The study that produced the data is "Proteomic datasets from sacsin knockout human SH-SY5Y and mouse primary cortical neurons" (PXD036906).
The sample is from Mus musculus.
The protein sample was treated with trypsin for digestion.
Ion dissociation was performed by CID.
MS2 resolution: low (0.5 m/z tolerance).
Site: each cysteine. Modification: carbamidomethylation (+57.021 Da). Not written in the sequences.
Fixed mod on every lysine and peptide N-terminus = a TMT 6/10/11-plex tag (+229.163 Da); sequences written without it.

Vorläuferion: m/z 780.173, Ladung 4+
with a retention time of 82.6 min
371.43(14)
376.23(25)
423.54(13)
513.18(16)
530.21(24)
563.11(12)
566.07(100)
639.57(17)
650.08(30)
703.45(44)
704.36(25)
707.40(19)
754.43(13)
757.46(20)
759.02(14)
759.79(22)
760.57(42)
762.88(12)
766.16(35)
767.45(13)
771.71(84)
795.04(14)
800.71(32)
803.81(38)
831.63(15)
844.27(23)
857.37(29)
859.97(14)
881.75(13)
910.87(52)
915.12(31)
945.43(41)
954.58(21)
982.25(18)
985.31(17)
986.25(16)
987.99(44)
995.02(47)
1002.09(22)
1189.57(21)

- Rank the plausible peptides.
  KEEVADFQLSVDSLLEDNNHK, secure, 99%

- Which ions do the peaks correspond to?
  b6++ (566.07) | b12++ (910.87) | b8++ (703.45) | b10++ (803.81) | y12++ (800.71) | b20+++ (915.12) | y9++ (650.08) | y13++ (857.37) | y1+ (376.23) | b9++ (759.79) | b17++ (1189.57) | y10++ (707.40) | y6+ (985.31) | b7++ (639.57) | y2+ (513.18) | y4++ (371.43) | b3++ (423.54)

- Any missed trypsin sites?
  1 missed, following K1.